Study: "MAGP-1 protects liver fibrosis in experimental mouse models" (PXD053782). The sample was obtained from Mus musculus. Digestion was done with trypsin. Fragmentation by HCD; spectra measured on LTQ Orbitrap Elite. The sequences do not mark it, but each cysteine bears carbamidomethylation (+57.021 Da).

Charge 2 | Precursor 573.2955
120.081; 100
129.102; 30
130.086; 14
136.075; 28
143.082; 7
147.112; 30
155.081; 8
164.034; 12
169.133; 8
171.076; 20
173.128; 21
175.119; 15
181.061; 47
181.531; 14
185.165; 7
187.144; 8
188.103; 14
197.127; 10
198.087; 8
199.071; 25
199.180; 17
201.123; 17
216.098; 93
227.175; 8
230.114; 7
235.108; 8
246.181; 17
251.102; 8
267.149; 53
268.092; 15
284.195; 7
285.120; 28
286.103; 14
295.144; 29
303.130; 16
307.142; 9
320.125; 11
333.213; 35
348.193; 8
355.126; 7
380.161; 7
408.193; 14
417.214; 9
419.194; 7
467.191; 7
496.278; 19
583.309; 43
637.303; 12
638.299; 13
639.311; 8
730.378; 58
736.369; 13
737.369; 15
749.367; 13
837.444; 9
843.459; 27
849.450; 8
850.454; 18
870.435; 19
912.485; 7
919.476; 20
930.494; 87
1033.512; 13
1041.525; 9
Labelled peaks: y1+ = 147.112, y2+ = 246.181, y3+ = 333.213, y4+ = 496.278, y5+ = 583.309, y6+ = 730.378, y7+ = 843.459, y8+ = 930.494, b2+ = 216.098, b3+ = 303.130, y1-H2O+ = 129.102, y1-NH3+ = 130.086, y8-H2O+ = 912.485, y9-NH3+ = 1041.525, b2-H2O+ = 198.087, b2-NH3+ = 199.071, b3-H2O+ = 285.120, b3-NH3+ = 286.103, a2+ = 188.103, int SL-CO = 173.128, int SL = 201.123, int FS = 235.108, int SY = 251.102, int SLF = 348.193, imm F = 120.081, imm Y = 136.075
Top candidate: SQSLFSYSVK
Probability: 99%
Not ruled out: none found
Monoisotopic mass: 1144.5764 Da
Precursor mass error: +0.0 ppm
Share of listed intensity explained: 59%
Bond coverage: 8 of 9
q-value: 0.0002
From protein: Serum amyloid P-component (Apcs, P12246)
Location: 66-75
Organism: Mus musculus
Residues whose order the peaks leave open: S1-Q2